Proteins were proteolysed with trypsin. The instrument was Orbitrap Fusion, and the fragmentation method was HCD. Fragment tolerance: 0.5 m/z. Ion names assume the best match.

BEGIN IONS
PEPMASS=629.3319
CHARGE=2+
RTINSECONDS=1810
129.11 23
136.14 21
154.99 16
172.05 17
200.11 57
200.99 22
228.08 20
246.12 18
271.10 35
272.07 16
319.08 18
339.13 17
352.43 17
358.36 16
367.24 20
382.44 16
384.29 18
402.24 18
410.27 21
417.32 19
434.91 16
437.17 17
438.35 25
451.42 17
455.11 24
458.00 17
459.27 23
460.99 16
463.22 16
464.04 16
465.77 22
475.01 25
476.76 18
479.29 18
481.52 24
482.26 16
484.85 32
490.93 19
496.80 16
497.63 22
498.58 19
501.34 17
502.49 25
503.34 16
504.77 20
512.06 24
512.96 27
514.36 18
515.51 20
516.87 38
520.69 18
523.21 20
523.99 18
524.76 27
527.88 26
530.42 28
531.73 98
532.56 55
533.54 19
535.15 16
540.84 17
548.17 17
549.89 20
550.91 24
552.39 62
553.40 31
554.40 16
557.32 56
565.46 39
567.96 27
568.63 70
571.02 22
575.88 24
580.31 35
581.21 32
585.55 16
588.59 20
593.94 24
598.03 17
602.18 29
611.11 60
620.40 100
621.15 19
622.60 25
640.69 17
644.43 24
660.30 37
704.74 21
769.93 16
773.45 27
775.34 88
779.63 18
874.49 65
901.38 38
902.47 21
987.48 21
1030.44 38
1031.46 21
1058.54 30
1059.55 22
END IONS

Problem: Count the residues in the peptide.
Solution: A total of 12 residues.

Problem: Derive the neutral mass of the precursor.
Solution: The calculation (m/z − 1.00728) × 2 returns 1256.649 Da.

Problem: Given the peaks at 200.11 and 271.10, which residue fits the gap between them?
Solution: A residue mass of 71.04, that of alanine (A), matches the observed gap of 70.99.

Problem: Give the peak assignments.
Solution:
246.12	y2 +AR
660.30	y6
775.34	y7 +D
874.49	y8 +V
987.48	y9 +L
1058.54	y10 +A
565.46	y11^2 +A
200.11	b2 +QA
271.10	b3 +A
384.29	b4 +L
228.08	y2-H2O
367.24	b4-NH3
580.31	b6-H2O
172.05	a2
620.40	precursor-H2O^2
1059.55	y10 13C

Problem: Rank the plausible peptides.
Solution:
1. QAALVDSQAQAR, confident

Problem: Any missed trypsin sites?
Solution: None were missed.